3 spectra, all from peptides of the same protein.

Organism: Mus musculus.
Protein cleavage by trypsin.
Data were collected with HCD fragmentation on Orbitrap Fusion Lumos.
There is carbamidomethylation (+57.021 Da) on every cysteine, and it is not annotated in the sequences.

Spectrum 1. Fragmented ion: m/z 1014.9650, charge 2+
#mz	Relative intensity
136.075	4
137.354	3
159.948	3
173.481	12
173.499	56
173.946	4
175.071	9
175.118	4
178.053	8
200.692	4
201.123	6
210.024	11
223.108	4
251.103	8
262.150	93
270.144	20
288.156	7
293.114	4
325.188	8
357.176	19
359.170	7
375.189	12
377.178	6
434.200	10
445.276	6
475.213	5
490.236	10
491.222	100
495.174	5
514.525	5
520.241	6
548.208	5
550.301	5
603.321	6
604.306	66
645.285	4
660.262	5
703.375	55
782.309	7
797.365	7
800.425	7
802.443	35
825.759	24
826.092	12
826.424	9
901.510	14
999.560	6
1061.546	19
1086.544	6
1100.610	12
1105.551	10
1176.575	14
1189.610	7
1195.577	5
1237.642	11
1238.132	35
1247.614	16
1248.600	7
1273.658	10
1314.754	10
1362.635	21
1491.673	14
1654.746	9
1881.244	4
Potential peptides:
1. SSLSYEDADCVVVIGGN(deam)SR 0.99
Fragment ions:
491.222  y5
262.150  y2
604.306  y6
703.375  y7
802.443  y8
1362.635  y13
270.144  b3-H2O
357.176  b4-H2O
1061.546  y10
1247.614  y12
901.510  y9
1176.575  y11
1491.673  y14
375.189  b4
434.200  y4
1654.746  y15
175.071  b2
251.103  int SY
359.170  y3-H2O
288.156  b3
377.178  y3
201.123  int SL
520.241  b5-H2O
495.174  int SYED
223.108  int SY-CO
136.075  imm(Y)
293.114  int YE
175.118  y1

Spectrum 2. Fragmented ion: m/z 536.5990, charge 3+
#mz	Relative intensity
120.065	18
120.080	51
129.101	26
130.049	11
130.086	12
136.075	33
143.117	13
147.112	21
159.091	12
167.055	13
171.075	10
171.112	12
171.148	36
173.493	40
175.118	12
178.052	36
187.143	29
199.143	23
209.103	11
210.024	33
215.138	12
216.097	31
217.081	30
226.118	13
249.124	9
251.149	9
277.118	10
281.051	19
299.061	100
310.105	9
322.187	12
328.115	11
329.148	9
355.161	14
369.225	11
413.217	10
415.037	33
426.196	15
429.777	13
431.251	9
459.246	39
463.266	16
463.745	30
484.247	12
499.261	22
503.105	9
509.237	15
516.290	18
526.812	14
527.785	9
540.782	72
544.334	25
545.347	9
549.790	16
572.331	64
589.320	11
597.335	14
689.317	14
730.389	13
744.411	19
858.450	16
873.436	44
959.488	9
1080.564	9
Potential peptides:
1. HALHIPQEATFENT 0.99
Fragment ions:
540.782  b10-H2O^2
572.331  b5
120.080  imm(F)
459.246  b4
216.097  y2-H2O
463.745  b8^2
217.081  y2-NH3
544.334  a5
499.261  b9^2
120.065  y1
549.790  b10^2
426.196  int PQEA
355.161  int PQE
322.187  b3
209.103  b2
1080.564  b10-H2O
431.251  a4

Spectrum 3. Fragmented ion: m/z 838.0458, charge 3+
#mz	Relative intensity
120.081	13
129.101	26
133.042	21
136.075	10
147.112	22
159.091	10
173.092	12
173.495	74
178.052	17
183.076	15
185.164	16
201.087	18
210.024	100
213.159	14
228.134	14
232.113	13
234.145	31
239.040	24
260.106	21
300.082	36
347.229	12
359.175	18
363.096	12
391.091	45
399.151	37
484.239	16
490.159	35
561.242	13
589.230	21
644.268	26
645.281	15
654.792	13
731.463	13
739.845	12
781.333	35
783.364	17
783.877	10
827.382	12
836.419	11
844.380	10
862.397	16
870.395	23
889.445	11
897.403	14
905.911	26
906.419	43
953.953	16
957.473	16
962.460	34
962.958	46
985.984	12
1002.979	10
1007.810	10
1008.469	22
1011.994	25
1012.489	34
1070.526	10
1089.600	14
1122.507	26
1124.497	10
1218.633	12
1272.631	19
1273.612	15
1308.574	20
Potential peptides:
1. N(deam)DCVVLASSSGLWNNIHCSSYK 0.98
Fragment ions:
962.958  y17^2 isotope
391.091  b3
906.419  y16^2 isotope
781.333  y6
490.159  b4
1012.489  y18^2 isotope
962.460  y17^2
905.911  y16^2
129.101  y1-H2O
644.268  y5
1122.507  y9
1011.994  y18^2
870.395  y15^2
1008.469  y8
147.112  y1
589.230  b5
133.042  imm(C(cam))
1308.574  y10
359.175  int CVV
783.364  y13^2
484.239  y4
953.953  y17-NH3^2
897.403  y16-NH3^2
654.792  y10^2
363.096  a3
739.845  y12^2
136.075  imm(Y)
159.091  imm(W)
1002.979  y18-H2O^2

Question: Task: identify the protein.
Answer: Macrophage mannose receptor 1 (Mrc1, Q61830).

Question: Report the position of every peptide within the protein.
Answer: SSLSYEDADCVVVIGGNSR (1042-1060), NDCVVLASSSGLWNNIHCSSYK (1329-1350), HALHIPQEATFENT (1414-1427).

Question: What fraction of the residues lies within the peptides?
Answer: That is 55 of 1456 residues, so 4%.